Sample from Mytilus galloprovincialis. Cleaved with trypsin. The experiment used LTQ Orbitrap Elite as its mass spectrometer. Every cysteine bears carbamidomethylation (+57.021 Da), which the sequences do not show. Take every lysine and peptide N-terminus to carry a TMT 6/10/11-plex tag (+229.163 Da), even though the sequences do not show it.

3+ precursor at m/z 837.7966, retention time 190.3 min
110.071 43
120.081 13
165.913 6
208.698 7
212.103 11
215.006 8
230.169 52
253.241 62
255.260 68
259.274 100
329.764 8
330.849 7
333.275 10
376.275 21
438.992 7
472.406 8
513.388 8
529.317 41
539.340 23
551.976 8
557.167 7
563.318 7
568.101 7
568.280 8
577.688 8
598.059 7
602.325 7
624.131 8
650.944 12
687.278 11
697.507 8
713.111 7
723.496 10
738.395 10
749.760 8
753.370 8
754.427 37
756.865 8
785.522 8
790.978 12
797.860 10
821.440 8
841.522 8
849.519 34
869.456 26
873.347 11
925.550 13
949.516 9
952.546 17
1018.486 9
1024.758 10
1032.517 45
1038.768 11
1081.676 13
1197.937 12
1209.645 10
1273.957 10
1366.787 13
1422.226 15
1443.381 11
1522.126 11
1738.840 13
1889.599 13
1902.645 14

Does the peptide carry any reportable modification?
No, nothing to report.

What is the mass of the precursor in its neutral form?
2510.368 Da; that is (m/z − 1.00728) times 3.

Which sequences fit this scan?
FKDIFQEIYDSQYK
How sure: near certain, 99%

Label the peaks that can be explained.
immonium F: 120.08
tag ion: 230.17
y1: 376.28
y2: 539.34
y4: 754.43
b3: 849.52
y5: 869.46
y6: 1032.52
b7: 1366.79

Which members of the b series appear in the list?
b3 and b7.